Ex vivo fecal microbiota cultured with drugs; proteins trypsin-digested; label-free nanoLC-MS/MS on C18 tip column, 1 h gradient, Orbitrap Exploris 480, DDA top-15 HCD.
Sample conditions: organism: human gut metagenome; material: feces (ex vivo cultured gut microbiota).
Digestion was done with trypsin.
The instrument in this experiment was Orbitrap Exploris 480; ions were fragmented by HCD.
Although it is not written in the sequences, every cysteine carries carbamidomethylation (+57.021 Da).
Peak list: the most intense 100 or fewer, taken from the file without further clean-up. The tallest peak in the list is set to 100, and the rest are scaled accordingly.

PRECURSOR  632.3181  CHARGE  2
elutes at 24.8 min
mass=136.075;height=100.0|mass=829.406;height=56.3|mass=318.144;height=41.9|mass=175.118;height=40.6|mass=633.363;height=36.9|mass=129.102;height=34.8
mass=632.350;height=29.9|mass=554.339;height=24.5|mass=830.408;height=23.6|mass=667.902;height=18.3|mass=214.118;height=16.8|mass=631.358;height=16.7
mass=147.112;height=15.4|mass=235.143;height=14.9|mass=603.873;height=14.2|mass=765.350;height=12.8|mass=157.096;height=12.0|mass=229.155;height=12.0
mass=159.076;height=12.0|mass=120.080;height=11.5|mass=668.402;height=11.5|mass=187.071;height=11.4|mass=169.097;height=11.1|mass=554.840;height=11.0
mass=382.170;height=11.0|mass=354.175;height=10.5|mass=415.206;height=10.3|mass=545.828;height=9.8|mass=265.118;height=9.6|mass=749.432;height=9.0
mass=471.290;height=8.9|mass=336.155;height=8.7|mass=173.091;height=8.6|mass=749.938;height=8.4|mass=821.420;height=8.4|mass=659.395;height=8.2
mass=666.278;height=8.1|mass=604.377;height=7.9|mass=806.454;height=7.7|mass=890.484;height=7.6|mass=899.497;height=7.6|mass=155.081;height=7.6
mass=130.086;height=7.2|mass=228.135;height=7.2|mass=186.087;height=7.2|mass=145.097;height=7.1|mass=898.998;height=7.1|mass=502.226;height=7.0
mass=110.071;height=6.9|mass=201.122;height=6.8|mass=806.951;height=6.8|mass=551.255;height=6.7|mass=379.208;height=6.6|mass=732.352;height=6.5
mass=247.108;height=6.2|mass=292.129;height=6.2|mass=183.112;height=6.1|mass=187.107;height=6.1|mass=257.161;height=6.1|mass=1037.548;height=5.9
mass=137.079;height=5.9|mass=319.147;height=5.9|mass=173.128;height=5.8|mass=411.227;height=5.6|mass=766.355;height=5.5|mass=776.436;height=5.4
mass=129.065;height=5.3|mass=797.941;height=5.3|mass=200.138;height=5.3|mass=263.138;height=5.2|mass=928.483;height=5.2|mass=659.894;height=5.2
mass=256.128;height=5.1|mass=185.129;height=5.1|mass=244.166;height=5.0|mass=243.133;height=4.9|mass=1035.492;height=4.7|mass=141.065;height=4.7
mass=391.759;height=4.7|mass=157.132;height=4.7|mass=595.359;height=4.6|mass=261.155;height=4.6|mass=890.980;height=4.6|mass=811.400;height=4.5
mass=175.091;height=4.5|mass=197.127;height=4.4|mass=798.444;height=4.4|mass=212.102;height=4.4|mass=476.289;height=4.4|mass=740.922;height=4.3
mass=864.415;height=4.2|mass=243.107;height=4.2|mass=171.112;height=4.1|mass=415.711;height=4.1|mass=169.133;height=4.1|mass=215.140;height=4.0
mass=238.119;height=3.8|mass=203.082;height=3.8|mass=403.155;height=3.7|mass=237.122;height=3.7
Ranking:
1) ATYVPGTYTYK | 99%
Monoisotopic mass: 1262.6183 Da | Precursor mass error: +2.6 ppm | Backbone bonds with an ion: 5 of 10 | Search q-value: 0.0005 | Measured neutral mass: 1262.622 Da | Peptide ends: one end was not made by the enzyme | Residues the ladder does not order: A1-T2, G6-Y10
Ion assignments: 147.11 = y1 | 732.35 = y6 | 829.41 = y7 | 415.21 = y7 2+ | 928.48 = y8 | 173.09 = b2 | 336.16 = b3 | 129.10 = y1-H2O | 130.09 = y1-NH3 | 811.40 = y7-H2O | 155.08 = b2-H2O | 318.14 = b3-H2O | 145.10 = a2 | 238.12 = PGT-H2O internal | 256.13 = PGT internal | 136.08 = immonium Y | 137.08 = immonium Y iso1 | 319.15 = b3-H2O iso1 | 415.71 = y7 2+ iso1 | 830.41 = y7 iso1